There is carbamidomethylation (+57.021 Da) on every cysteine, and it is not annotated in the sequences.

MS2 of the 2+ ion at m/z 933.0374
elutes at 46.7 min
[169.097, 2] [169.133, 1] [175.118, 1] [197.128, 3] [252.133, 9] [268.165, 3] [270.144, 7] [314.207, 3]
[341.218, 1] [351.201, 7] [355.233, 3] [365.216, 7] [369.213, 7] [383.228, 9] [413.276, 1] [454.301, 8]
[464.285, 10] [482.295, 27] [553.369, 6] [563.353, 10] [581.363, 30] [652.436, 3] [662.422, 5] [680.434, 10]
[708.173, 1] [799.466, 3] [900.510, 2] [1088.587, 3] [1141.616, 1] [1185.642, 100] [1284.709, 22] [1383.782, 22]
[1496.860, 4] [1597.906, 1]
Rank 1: VPATIVVPSTTPALTIER
Match probability: 99%
Elemental formula: C84H145N21O26
Calculated mass: 1864.0670 Da
Precursor mass error: -3.6 ppm
Cleavages seen: 10 of 17
Protein's organism: Homo sapiens
Order not fixed by the main ion series: V1-P2, S9-T10, P12-E17
Annotation: 1185.642 [y11]; 581.363 [b6]; 482.295 [b5]; 1284.709 [y12]; 1383.782 [y13]; 464.285 [b5-H2O]; 563.353 [b6-H2O]; 680.434 [b7]; 383.228 [internal-PATI]; 252.133 [internal-PAT-H2O]; 454.301 [a5]; 351.201 [b4-H2O]; 270.144 [internal-PAT]; 369.213 [b4]; 553.369 [a6]; 662.422 [b7-H2O]; 1496.860 [y14]; 268.165 [b3]; 652.436 [a7]; 314.207 [internal-TIV]; 799.466 [y7]; 1088.587 [y10]; 197.128 [b2]; 900.510 [y8]; 169.097 [internal-PA]; 169.133 [a2]; 175.118 [y1]; 413.276 [internal-TIVV]; 1597.906 [y15]; 341.218 [a4]

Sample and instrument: Sample organism: Homo sapiens. These are HCD spectra.